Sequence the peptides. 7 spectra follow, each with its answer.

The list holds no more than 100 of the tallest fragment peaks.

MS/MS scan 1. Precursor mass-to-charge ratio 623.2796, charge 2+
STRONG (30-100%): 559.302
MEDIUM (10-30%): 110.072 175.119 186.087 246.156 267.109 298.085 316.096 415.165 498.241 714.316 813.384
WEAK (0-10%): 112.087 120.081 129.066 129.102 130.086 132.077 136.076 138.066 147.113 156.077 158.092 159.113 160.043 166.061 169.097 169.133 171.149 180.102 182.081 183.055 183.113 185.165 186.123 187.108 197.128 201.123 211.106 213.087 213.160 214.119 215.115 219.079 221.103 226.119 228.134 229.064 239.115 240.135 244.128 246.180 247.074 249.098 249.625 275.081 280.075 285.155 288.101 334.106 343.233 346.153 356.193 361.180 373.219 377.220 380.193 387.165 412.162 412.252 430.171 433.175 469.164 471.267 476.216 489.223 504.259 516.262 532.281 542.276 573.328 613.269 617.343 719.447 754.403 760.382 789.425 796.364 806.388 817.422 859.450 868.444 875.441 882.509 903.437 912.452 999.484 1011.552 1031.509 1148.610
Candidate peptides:
  (fo)-MSSVVTDHDAR (prob. 90%)
Annotation: {"y1": 175.119, "y2": 246.156, "y3": 361.180, "y4": 498.241, "y5": 613.269, "y6": 714.316, "y7": 813.384, "y8": 912.452, "y9": 999.484, "b1": 160.043, "b2": 247.074, "b3": 334.106, "b4": 433.175, "y1-NH3": 158.092, "y7-NH3": 796.364, "b2-H2O": 229.064, "b3-H2O": 316.096, "b4-H2O": 415.165, "a2": 219.079, "internal TDHD": 469.164, "immonium H": 110.072, "immonium R-NH3": 112.087}

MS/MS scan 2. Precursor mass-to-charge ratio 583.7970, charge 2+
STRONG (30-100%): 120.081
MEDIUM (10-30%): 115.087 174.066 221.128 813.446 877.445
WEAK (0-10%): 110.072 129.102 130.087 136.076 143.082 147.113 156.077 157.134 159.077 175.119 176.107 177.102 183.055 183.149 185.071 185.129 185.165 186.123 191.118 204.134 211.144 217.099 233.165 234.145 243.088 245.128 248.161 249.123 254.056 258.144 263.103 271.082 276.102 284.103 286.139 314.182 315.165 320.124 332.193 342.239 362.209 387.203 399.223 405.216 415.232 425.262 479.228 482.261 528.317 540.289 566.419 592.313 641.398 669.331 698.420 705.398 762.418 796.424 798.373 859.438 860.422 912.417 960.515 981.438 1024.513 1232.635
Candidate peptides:
  AAFN(deam)GLLM(ox)QGK (prob. 99%)
Annotation: {"y1": 147.113, "y2": 204.134, "y3": 332.193, "y4": 479.228, "y5": 592.313, "y6": 705.398, "y7": 762.418, "y8": 877.445, "y9": 1024.513, "b2": 143.082, "y1-H2O": 129.102, "y1-NH3": 130.087, "y2-H2O": 186.123, "y3-H2O": 314.182, "y3-NH3": 315.165, "y4-CH4SO": 415.232, "y5-CH4SO": 528.317, "y6-CH4SO": 641.398, "y7-CH4SO": 698.420, "y8-CH4SO": 813.446, "y8-NH3": 860.422, "y9-CH4SO": 960.515, "a2": 115.087, "internal FN(deam)": 263.103, "internal M(ox)Q": 276.102, "internal N(deam)GL": 286.139, "internal FN(deam)G": 320.124, "internal N(deam)GLL": 399.223, "immonium F": 120.081}

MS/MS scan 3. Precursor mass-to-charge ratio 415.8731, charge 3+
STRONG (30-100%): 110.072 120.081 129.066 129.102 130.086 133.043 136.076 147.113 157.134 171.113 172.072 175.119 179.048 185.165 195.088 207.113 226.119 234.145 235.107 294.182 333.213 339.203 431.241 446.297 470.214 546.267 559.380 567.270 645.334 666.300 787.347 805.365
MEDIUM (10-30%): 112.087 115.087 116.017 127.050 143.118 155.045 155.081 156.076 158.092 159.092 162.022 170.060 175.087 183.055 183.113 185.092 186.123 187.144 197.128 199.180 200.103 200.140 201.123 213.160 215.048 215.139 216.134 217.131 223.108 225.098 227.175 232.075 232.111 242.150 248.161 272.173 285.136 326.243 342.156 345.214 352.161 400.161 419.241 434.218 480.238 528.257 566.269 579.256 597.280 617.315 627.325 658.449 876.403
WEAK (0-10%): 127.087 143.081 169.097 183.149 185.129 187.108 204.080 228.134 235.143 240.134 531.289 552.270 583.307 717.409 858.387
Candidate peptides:
  GALGAAC(cam)VN(deam)HFK (prob. 99%)
Annotation: {"y1": 147.113, "y2": 294.182, "y3": 431.241, "y4": 546.267, "y5": 645.334, "y6": 805.365, "y7": 876.403, "b2": 129.066, "b3": 242.150, "y1-H2O": 129.102, "y1-NH3": 130.086, "y4-H2O": 528.257, "internal GAA": 200.103, "internal VN(deam)H": 352.161, "internal N(deam)HF": 400.161, "immonium H": 110.072, "immonium F": 120.081, "immonium C(cam)": 133.043}

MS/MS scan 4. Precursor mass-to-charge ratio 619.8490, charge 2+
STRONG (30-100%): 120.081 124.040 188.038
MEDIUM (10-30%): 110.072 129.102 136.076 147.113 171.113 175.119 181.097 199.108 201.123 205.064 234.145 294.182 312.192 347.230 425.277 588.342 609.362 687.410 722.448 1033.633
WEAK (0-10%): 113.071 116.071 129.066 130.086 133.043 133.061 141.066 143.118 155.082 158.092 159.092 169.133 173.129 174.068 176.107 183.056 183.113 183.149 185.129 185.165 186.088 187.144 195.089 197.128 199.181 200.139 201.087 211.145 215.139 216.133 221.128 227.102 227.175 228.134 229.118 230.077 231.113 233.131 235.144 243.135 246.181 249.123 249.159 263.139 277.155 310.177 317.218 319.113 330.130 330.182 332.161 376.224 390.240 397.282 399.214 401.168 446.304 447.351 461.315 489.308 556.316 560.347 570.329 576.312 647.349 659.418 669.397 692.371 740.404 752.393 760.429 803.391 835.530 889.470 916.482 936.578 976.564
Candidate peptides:
  GM(ox)PTIIYVISK with an M+1 precursor (prob. 99%)
Annotation: {"y1": 147.113, "y2": 234.145, "y3": 347.230, "y5": 609.362, "y6": 722.448, "y7": 835.530, "y8": 936.578, "y9": 1033.633, "b2": 205.064, "y1-H2O": 129.102, "y1-NH3": 130.086, "y2-H2O": 216.133, "b2-CH4SO": 141.066, "immonium Y": 136.076}

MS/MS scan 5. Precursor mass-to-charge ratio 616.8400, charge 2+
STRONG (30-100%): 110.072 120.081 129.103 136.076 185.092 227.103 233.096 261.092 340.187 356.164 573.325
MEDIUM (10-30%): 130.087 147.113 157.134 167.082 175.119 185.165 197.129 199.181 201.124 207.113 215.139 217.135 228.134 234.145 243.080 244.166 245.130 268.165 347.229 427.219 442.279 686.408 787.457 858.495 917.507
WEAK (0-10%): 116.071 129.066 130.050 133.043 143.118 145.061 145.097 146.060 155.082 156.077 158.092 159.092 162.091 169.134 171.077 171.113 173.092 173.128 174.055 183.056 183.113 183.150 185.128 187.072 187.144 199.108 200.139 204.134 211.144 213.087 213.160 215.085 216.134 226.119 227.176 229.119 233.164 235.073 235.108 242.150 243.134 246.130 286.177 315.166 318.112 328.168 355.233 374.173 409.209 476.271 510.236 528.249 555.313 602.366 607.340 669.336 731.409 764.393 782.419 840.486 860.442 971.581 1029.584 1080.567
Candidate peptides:
  EMLATLPELSK with an M+1 precursor (prob. 90%)
Annotation: {"y1": 147.113, "y2": 234.145, "y3": 347.229, "y4": 476.271, "y5": 573.325, "y6": 686.408, "y7": 787.457, "y8": 858.495, "y9": 971.581, "b2": 261.092, "b3": 374.173, "y1-H2O": 129.103, "y1-NH3": 130.087, "y2-H2O": 216.134, "y5-H2O": 555.313, "y8-H2O": 840.486, "b2-H2O": 243.080, "b3-H2O": 356.164, "b5-H2O": 528.249, "a2": 233.096, "internal LAT-H2O": 268.165, "internal LAT": 286.177, "internal LPE": 340.187, "internal PELS": 427.219}

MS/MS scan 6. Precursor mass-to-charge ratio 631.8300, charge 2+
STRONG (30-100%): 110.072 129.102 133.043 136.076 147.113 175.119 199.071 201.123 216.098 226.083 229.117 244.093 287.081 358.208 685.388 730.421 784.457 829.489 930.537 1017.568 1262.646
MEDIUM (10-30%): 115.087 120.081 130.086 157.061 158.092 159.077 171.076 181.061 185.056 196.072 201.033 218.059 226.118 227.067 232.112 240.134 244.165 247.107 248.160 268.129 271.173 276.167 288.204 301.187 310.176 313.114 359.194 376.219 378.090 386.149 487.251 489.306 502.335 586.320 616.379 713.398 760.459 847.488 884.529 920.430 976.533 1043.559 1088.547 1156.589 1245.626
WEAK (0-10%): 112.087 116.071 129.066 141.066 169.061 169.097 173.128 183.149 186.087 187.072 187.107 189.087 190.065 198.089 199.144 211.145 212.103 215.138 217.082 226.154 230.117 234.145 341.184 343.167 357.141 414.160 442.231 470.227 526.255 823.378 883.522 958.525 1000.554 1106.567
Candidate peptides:
  NESTVNNTLLR with an M+2 precursor (prob. 90%)
Annotation: {"y1": 175.119, "y2": 288.204, "y4": 502.335, "y5": 616.379, "y6": 730.421, "y7": 829.489, "y8": 930.537, "y9": 1017.568, "b2": 244.093, "y1-NH3": 158.092, "y2-NH3": 271.173, "y6-NH3": 713.398, "b2-H2O": 226.083, "b2-NH3": 227.067, "b3-H2O": 313.114, "b4-H2O": 414.160, "a2": 216.098, "immonium R-NH3": 112.087}

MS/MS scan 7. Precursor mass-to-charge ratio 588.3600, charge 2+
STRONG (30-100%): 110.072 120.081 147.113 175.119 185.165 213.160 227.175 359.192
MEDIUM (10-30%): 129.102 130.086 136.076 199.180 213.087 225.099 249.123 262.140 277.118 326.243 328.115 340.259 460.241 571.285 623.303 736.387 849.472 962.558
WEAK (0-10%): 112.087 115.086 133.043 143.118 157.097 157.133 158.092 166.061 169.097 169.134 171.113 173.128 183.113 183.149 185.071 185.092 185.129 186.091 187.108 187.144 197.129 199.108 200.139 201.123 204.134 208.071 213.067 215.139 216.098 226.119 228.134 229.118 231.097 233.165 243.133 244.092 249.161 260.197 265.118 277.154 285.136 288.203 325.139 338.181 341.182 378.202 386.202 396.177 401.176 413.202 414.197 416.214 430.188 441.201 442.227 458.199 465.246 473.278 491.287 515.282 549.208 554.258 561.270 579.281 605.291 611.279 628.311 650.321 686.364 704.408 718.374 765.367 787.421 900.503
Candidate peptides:
  VLILLYTPDK with an M+1 precursor (prob. 99%)
Annotation: {"y1": 147.113, "y2": 262.140, "y3": 359.192, "y4": 460.241, "y5": 623.303, "y6": 736.387, "y7": 849.472, "y8": 962.558, "b2": 213.160, "b3": 326.243, "y1-H2O": 129.102, "y1-NH3": 130.086, "y3-H2O": 341.182, "y4-H2O": 442.227, "y5-H2O": 605.291, "y6-H2O": 718.374, "a2": 185.165, "internal TP-CO": 171.113, "internal PD-CO": 185.092, "internal TP": 199.108, "internal LI-CO": 199.180, "internal PD": 213.087, "internal LI": 227.175, "internal LY-CO": 249.161, "internal YT": 265.118, "internal LY": 277.154, "internal LIL": 340.259, "internal LYT": 378.202, "internal LLYT": 491.287, "immonium Y": 136.076}

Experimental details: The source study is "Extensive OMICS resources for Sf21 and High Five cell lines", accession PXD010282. The study's record names Spodoptera frugiperda and Trichoplusia ni. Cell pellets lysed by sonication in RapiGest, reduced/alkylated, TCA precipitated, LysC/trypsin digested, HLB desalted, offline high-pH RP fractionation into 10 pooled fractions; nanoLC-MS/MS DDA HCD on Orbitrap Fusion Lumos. The protease here was trypsin. Multiply charged fragments may be listed at their singly charged m/z, since the data were charge-deconvoluted.